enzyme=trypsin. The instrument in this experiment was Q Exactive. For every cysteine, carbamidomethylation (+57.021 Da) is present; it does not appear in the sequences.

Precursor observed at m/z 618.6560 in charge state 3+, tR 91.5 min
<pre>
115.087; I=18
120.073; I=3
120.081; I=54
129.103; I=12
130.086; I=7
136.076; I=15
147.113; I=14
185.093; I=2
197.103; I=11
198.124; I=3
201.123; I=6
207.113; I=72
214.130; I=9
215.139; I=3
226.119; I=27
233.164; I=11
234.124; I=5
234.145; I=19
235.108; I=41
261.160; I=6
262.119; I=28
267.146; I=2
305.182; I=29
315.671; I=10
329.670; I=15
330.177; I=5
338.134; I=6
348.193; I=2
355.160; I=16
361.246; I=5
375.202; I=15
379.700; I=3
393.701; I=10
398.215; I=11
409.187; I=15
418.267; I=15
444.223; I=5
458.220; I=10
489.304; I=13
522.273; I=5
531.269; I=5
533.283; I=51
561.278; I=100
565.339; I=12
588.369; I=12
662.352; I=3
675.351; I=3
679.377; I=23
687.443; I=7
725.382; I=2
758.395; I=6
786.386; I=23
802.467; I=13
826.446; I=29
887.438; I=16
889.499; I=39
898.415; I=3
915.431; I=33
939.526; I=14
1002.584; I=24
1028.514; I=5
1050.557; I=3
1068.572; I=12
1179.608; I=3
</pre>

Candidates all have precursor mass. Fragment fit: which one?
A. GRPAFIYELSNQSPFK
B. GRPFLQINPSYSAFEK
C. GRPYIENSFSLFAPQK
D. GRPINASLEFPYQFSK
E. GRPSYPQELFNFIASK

E, i.e. GRPSYPQELFNFIASK. b and y ion matches: 2 for A, 2 for B, 2 for C, 4 for D and 18 for E.

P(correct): 0.99
Peaks accounted for:
mz,ion
147.113,y1
234.145,y2
305.182,y3
418.267,y4
565.339,y5
679.377,y6
826.446,y7
939.526,y8
1068.572,y9
214.130,b2
398.215,b4
561.278,b5
329.670,b6²⁺
786.386,b7
393.701,b7²⁺
915.431,b8
458.220,b8²⁺
1028.514,b9
129.103,y1-H2O
130.086,y1-NH3
201.123,y4-NH3²⁺
662.352,y6-NH3
1050.557,y9-H2O
1179.608,y10-NH3
197.103,b2-NH3
533.283,a5
758.395,a7
887.438,a8
185.093,int(PS)
198.124,int(PQ-CO)
226.119,int(PQ)
233.164,int(LF-CO)
234.124,int(FN-CO)
261.160,int(LF)
262.119,int(FN)
355.160,int(PQE)
375.202,int(LFN)
409.187,int(FNF)
522.273,int(LFNF)
120.081,immonium F
136.076,immonium Y